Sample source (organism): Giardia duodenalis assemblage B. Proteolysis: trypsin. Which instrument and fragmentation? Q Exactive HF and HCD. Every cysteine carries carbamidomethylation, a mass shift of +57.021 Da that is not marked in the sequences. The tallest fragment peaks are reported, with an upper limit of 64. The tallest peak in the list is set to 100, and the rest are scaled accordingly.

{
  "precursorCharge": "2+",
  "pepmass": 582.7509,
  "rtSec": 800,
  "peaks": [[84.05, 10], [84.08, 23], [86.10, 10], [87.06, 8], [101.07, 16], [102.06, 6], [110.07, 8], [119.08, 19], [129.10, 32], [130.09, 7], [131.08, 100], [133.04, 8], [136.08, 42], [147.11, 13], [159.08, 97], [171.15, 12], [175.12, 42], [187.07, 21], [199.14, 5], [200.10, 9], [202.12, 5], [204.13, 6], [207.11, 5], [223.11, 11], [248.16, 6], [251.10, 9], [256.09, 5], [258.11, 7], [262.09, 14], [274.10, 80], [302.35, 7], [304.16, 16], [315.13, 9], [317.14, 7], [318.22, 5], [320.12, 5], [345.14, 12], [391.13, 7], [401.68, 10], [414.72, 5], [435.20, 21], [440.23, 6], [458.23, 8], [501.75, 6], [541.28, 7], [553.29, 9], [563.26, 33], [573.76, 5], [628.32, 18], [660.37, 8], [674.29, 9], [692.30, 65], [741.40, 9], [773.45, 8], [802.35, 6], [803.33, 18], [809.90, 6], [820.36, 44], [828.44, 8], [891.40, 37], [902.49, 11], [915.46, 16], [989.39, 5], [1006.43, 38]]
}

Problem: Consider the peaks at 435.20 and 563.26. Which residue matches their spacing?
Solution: Difference 128.06, in line with glutamine (Q) (residue mass 128.06).

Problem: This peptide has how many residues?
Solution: Peptide length = 10 residues.

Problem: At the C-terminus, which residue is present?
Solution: Arginine, symbol R.

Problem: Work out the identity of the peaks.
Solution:
m/z 175.12: y1
m/z 304.16: y2
m/z 435.20: y3
m/z 563.26: y4
m/z 692.30: y5
m/z 820.36: y6
m/z 891.40: y7
m/z 1006.43: y8
m/z 159.08: b2
m/z 274.10: b3
m/z 345.14: b4
m/z 674.29: y5-H2O
m/z 802.35: y6-H2O
m/z 803.33: y6-NH3
m/z 401.68: y6-H2O^2
m/z 989.39: y8-NH3
m/z 256.09: b3-H2O
m/z 131.08: a2
m/z 317.14: a4
m/z 187.07: int AD
m/z 200.10: int AQ
m/z 258.11: int QE
m/z 315.13: int DAQ
m/z 84.05: imm(E-H2O)
m/z 101.07: imm(Q)
m/z 102.06: imm(E)

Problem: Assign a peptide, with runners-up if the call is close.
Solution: SADAQEQMER
Confidence: 0.99

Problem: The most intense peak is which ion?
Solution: m/z 131.08: a2, the first 2 residues (SA), charge 1+, minus CO.